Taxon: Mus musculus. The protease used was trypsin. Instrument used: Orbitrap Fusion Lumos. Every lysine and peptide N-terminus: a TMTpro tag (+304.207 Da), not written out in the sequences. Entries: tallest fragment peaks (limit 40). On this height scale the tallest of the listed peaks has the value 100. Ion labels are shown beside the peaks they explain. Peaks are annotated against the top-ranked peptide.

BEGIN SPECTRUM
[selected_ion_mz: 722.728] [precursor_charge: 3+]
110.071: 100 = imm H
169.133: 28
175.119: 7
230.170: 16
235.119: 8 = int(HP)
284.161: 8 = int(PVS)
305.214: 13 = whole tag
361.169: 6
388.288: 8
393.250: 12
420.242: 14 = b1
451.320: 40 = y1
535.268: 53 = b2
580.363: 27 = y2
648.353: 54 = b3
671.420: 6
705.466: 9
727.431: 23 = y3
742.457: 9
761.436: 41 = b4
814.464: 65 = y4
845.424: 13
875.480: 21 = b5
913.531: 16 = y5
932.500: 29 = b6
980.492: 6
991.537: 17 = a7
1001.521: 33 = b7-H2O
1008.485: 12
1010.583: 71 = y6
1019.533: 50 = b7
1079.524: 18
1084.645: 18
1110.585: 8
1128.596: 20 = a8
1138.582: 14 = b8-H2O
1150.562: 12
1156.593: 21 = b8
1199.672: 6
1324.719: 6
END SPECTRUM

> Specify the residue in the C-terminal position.
Lysine, symbol K.

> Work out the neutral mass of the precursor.
That works out to 2165.162 Da: (m/z − 1.00728) × 3.

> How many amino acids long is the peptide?
Number of residues: 14.

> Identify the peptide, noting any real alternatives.
DDILNGSHPVSFEK (0.99)

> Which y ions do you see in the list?
y1, y2, y3, y4, y5 and y6.